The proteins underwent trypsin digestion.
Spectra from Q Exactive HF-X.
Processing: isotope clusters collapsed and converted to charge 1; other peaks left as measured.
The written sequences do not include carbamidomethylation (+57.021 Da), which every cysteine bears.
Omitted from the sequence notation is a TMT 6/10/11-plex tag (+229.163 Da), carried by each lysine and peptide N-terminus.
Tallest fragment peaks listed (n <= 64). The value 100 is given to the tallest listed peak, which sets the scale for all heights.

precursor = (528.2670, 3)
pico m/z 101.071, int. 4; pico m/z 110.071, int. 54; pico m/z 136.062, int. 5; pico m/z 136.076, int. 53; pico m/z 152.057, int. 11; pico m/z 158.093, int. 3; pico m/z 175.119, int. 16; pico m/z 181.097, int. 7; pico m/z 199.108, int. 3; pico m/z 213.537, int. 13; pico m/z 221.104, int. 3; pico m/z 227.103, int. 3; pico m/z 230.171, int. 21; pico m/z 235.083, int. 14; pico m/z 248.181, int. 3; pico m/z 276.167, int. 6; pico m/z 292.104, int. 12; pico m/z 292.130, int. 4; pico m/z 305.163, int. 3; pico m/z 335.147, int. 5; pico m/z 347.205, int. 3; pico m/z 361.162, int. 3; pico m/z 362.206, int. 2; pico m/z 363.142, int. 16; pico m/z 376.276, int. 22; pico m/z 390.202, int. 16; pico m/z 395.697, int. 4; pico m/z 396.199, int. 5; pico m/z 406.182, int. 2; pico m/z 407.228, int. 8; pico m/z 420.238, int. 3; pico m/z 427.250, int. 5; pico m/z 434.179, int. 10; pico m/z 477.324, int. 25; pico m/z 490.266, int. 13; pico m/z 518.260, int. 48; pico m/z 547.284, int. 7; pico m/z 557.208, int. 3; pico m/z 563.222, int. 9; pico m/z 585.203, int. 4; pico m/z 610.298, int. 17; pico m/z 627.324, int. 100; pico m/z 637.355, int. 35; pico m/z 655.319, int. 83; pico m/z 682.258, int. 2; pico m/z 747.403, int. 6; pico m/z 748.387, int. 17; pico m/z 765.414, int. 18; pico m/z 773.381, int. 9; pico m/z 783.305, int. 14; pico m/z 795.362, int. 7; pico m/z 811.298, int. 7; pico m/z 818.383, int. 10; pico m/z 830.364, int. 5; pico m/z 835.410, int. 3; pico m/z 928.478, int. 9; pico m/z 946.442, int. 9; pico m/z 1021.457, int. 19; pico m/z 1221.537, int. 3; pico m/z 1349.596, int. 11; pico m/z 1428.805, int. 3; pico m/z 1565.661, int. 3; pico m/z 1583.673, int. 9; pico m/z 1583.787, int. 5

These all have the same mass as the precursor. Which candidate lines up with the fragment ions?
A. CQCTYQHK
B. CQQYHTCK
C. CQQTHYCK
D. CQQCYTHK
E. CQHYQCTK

CQHYQCTK, labeled E. The b and y ions that match come to 3 for A, 5 for B, 3 for C, 3 for D and 10 for E.

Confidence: 99%
Matched peaks: y1 +K (376.276), y2 +T (477.324), y3 +C (637.355), y4 +Q (765.414), y5 +Y (928.478), b1 +C (390.202), b2 +Q (518.260), b3 +H (655.319), b4 +Y (818.383), b5 +Q (946.442), y4-18 (747.403), y4-17 (748.387), a1 (362.206), a2 (490.266), a3 (627.324), int(YQ) (292.130), imm(Q) (101.071), imm(H) (110.071), imm(Y) (136.076), whole tag (230.171)